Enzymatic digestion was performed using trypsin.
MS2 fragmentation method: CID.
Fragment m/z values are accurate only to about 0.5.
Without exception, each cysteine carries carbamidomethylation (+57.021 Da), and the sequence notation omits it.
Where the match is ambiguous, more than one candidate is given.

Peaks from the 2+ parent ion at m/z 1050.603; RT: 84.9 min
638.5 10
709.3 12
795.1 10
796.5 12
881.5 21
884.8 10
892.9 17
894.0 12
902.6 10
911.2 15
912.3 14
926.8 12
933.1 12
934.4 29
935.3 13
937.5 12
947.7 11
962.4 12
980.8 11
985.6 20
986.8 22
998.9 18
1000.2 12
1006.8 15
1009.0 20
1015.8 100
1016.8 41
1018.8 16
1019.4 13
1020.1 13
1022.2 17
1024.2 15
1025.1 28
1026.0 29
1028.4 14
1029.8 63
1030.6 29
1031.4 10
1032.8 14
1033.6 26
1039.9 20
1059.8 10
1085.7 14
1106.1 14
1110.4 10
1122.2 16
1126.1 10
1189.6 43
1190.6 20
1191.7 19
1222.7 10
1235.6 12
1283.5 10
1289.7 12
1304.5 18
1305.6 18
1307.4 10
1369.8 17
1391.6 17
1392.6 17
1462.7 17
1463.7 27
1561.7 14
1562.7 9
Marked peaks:
* 1189.6 = y(11)
* 1304.5 = y(12) +D
* 1391.6 = y(13) +S
* 1462.7 = y(14) +A
* 1561.7 = y(15) +V
* 937.5 = y(18)^2+ +AQI
* 709.3 = b(7)
* 796.5 = b(8) +S
* 1190.6 = y(11) isotope
* 1305.6 = y(12) isotope
* 1392.6 = y(13) isotope
* 1562.7 = y(15) isotope
Shortlist:
* LIAQIVASDPVLYSEAILGK 90%
Calculated monoisotopic mass: 2099.1878 Da; Cleavages seen: 6 of 19; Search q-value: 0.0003; Order taken from the database: A3-I5, P10-K20